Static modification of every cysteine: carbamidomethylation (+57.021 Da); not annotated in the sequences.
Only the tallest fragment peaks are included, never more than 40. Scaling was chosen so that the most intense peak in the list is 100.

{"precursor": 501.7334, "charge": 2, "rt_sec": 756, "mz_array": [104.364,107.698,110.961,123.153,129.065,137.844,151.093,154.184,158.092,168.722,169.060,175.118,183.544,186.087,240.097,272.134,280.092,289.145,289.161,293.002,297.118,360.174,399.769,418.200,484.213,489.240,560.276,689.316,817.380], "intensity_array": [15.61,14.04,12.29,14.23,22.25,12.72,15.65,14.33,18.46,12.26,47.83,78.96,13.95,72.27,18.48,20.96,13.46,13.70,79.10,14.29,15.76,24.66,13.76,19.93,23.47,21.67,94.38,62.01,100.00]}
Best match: GQQEAAENR
Chance of being right: 0.99
PTMs: none; Elemental formula: C38H63N15O17; Theoretical neutral mass: 1001.4526 Da; Precursor mass error: -0.4 ppm; Backbone bonds with an ion: 7 of 8; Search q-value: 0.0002; Stretches of unproven order: G1-Q2
Fragment ions:
158.092,a2+
169.060,b2-NH3+
175.118,y1+
186.087,b2+
272.134,y2-NH3+
289.161,y2+
297.118,b3-NH3+
418.200,y3+
489.240,y4+
560.276,y5+
689.316,y6+
817.380,y7+

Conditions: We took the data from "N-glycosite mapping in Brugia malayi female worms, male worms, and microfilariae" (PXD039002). organism=Brugia malayi. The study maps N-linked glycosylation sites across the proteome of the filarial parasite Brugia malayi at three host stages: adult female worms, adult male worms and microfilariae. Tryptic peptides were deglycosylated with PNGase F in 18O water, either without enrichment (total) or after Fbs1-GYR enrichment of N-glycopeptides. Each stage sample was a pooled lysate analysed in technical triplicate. Sample conditions: material: whole worms; time: adult female; treatment: PNGase F deglycosylation in 18O water; extract: total tryptic peptides (no enrichment). Peptides were produced with trypsin as the protease. Instrument: Q Exactive, HCD.